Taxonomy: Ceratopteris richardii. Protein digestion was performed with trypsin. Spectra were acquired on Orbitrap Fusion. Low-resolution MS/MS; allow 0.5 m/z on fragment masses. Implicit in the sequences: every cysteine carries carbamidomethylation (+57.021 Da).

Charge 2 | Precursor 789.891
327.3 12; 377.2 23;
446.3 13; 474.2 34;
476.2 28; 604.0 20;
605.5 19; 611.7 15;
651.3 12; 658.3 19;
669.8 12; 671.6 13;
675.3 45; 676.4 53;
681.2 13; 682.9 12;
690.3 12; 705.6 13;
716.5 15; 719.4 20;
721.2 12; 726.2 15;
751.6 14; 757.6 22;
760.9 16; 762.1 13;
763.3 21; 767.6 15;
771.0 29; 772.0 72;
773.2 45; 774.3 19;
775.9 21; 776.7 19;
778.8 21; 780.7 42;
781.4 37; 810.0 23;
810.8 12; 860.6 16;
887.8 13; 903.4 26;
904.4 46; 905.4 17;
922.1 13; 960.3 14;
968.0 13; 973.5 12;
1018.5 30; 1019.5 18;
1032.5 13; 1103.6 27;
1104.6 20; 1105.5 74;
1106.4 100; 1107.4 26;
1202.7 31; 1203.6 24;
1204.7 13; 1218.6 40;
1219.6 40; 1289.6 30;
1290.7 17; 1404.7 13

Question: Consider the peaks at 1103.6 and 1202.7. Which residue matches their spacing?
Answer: The peaks are 99.1 apart, matching valine (V) with residue mass 99.1.

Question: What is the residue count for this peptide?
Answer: 15 residues in total.

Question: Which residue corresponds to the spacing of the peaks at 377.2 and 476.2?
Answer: Measured gap 99.0 versus residue mass 99.1: a match to valine (V).

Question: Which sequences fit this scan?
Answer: FAAALSDIDAQVSDR, confident

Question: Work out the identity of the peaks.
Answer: 1105.5 is y10 | 676.4 is b7 | 904.4 is b9 | 675.3 is y6 | 780.7 is precursor-H2O²⁺ | 1218.6 is y11 | 474.2 is b5 | 1202.7 is b12 | 1018.5 is y9 | 1289.6 is y12 or b13 | 476.2 is y4 | 1103.6 is b11 | 903.4 is y8 | 1203.6 is b12+i | 377.2 is y3 | 1104.6 is b11+i | 658.3 is b7-H2O or y6-NH3 | 1019.5 is y9+i | 905.4 is b9+i | 716.5 is y14²⁺ | 1404.7 is b14 | 446.3 is a5

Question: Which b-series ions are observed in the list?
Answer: b5, b7, b9, b11, b12 and b14.

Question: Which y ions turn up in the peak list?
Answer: y3, y4, y6, y8, y9, y10, y11 and y14.